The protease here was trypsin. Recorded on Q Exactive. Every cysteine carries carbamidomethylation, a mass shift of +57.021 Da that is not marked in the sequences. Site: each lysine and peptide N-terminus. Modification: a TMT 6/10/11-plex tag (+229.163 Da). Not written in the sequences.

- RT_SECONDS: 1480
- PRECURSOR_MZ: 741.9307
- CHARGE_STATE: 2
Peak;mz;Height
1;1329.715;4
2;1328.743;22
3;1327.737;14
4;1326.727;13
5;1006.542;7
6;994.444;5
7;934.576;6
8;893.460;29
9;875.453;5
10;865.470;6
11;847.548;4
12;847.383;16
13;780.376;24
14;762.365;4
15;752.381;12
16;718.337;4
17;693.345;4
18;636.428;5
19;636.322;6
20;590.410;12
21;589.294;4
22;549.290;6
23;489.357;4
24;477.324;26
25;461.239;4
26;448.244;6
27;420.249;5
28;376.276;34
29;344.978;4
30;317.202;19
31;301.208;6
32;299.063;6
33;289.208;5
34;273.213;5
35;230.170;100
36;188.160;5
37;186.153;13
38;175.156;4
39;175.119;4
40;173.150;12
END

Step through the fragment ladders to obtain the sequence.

The precursor at m/z 741.9307, charge 2+, has a neutral mass of 1481.847 Da.

y series (read from the C-terminus; start 19.018, water plus a proton):
y1 376.276: +357.258 = K(+229.16)
y2 477.324: +101.048 = T
y3 590.410: +113.086 = L/I
y 847.548: +257.138 = possibly R + T (order not shown)
y 934.576: +87.028 = S
From the last y ion to the whole peptide (MH+): 548.28 = a gap, not read here

The b series is read from the N-terminus and starts from a proton (1.007):
b1 317.202: +316.195 = S with the terminal +229.16
b2 448.244: +131.042 = M
b3 549.290: +101.046 = T
b4 636.322: +87.032 = S
b5 693.345: +57.023 = G
b6 780.376: +87.031 = S
b7 893.460: +113.084 = L/I
b8 1006.542: +113.082 = L/I
Interval from the last b ion to the full peptide (MH+ less H2O): 458.30 = possibly K(+229.16) + T (order not shown)

The matched sequence, SMTSGSIITK, has a theoretical mass of 1481.853 Da. The ladders do not distinguish L from I.

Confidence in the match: 99%
Peak annotations:
intact tag 230.170
a1 289.208
b1 317.202
y1 376.276
a2 420.249
b2 448.244
y2 477.324
b3 549.290
y3 590.410
b4 636.322
b5 693.345
a6 752.381
b6-H2O 762.365
b6 780.376
y6 847.548
a7 865.470
b7-H2O 875.453
b7 893.460
y7 934.576
b8 1006.542
Probable second peptide in the scan: ACQEEFIK/2 at m/z 741.90, with b2 461.239, y2 489.357, b3 589.294, y3 636.428, b4 718.337, b5 847.383, b6 994.444